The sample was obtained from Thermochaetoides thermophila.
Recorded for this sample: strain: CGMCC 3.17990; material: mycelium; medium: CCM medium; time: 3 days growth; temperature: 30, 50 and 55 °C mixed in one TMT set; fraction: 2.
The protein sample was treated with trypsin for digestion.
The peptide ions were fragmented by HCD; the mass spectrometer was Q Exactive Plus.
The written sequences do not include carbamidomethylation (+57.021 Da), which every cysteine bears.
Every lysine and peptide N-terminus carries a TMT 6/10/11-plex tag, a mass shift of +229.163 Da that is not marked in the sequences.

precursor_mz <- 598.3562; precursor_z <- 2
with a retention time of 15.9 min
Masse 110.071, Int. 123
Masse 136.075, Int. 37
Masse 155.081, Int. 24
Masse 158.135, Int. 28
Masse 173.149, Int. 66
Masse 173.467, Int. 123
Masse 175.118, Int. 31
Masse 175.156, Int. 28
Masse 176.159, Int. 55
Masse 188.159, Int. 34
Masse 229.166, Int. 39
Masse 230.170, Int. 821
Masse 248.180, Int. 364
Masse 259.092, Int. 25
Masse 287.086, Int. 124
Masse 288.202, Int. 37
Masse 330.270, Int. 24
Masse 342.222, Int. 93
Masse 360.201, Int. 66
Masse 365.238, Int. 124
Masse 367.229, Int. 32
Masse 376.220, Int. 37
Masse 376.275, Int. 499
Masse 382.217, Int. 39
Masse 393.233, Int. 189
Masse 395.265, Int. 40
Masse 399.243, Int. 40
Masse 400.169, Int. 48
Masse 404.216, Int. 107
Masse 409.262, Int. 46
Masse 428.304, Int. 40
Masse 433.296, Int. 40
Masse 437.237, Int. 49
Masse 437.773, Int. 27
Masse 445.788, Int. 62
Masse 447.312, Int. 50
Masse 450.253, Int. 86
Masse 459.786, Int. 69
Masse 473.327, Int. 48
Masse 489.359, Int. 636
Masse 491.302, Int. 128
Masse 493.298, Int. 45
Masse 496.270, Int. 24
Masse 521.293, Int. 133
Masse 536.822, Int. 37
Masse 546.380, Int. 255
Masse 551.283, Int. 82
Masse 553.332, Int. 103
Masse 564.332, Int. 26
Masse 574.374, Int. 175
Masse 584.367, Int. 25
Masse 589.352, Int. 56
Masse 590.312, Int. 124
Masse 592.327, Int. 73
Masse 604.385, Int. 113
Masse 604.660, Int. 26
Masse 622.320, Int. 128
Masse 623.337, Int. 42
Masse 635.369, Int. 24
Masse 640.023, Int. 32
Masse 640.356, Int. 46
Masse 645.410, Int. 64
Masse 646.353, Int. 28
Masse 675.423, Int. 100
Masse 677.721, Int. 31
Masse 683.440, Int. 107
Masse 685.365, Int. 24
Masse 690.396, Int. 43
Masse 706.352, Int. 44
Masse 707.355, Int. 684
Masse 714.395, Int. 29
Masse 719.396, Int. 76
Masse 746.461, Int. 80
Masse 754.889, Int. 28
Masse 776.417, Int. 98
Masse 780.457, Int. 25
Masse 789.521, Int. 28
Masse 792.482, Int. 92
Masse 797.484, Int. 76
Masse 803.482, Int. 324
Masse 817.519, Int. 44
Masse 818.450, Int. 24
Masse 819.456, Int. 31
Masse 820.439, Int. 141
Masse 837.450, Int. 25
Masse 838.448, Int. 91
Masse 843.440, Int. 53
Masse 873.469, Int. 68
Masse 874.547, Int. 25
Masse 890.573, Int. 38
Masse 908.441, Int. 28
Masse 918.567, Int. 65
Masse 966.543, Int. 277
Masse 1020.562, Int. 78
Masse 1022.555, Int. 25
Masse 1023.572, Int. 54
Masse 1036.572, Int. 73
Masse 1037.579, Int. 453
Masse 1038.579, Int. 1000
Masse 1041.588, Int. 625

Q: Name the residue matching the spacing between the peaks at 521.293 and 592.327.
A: Between the peaks lies a gap of 71.034, matching alanine (A), for which the residue mass is 71.037.

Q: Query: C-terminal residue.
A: K, that is, lysine.

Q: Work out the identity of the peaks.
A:
y1 376.275
y2 489.359
y3 604.385
y4 675.423
y5 746.461
y6 803.482
b1 393.233
b2 450.253
b3 521.293
b4 592.327
b5 707.355
b6 820.439
a1 365.238
a3 493.298
a4 564.332
p-H2O++ 589.352
imm Y 136.075
tag ion 230.170

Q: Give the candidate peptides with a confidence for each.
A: YGAADIK
Conf.: 99%
Alternative assignments: none in contention

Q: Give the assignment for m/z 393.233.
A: The peak at m/z 393.233 is assigned to b1, which represents the first residue (Y), charge 1+.

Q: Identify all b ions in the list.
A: b1, b2, b3, b4, b5 and b6.

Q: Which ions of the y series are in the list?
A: y1, y2, y3, y4, y5 and y6.

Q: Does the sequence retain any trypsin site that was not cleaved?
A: None.